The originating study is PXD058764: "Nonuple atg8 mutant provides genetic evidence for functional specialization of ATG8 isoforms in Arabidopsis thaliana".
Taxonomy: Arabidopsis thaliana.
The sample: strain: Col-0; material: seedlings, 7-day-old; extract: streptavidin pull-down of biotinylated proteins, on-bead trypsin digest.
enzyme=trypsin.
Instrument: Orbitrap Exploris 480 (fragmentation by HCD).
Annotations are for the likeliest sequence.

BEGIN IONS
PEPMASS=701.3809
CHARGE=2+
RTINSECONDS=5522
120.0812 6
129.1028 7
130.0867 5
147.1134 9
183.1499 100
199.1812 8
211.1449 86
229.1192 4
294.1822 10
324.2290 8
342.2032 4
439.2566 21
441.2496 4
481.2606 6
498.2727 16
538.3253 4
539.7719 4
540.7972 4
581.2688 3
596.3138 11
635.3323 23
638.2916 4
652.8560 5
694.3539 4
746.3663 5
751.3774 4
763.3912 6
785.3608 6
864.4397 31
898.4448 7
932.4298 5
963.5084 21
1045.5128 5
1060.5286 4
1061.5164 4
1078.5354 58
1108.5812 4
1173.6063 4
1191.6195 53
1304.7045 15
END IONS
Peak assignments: 147.1134 y1, 294.1822 y2, 441.2496 y3, 498.2727 y4, 635.3323 y5, 763.3912 y6, 864.4397 y7, 963.5084 y8, 1078.5354 y9, 539.7719 y9++, 1191.6195 y10, 596.3138 y10++, 1304.7045 y11, 652.8560 y11++, 211.1449 b2, 324.2290 b3, 439.2566 b4, 538.3253 b5, 481.2606 b9++, 1108.5812 b10, 129.1028 y1-H2O, 130.0867 y1-NH3, 746.3663 y6-NH3, 1060.5286 y9-H2O, 1061.5164 y9-NH3, 1173.6063 y10-H2O, 183.1499 a2, 229.1192 internal-ID, 342.2032 internal-LID, 120.0812 imm(F)
Top hit: PLIDVTQHGFFK (0.99)
Modified residues: none | Formula: C67H100N16O17 | Precursor error: +1.4 ppm | Matched intensity: 91% | Bonds covered: 11 of 11 | Measured neutral mass: 1400.747 Da